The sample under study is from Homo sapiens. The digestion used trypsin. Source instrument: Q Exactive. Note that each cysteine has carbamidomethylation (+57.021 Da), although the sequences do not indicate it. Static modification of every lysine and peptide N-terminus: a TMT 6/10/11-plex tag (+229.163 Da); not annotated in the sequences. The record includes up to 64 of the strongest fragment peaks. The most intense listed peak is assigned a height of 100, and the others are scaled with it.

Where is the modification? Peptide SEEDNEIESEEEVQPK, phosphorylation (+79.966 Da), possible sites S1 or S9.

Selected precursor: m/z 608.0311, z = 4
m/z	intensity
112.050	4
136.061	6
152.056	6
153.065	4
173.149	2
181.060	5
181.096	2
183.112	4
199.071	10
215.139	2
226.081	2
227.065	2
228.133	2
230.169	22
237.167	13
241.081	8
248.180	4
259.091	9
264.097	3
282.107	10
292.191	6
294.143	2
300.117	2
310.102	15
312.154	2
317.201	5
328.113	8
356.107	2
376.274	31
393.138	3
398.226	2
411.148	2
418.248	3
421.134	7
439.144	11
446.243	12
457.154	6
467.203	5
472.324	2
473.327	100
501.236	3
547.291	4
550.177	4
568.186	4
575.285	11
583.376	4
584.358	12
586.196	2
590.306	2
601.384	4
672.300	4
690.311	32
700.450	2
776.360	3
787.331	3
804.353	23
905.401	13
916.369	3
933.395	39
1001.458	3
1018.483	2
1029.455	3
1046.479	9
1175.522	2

The modification sits at S9, so the peptide is SEEDNEIES(+79.97)EEEVQPK. Take b4 at 690.311, b5 at 804.353 and b6 at 933.395: this evidence fits S9 and not S1.

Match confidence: 99%
Peak identities:
y2	473.327
b6	933.395
b4	690.311
y1	376.274
b5	804.353
whole tag	230.169
y2^2	237.167
a6	905.401
y3-NH3	584.358
b2	446.243
b3	575.285
int. EE	259.091
b7	1046.479
int. EE-H2O	241.081
b1	317.201
y3	601.384
y3-H2O	583.376
a3	547.291
b4-H2O	672.300
a5	776.360
b5-NH3	787.331
a2	418.248
b7-NH3	1029.455
b6-NH3	916.369
int. VQ	228.133
a7	1018.483
b8	1175.522
y4	700.450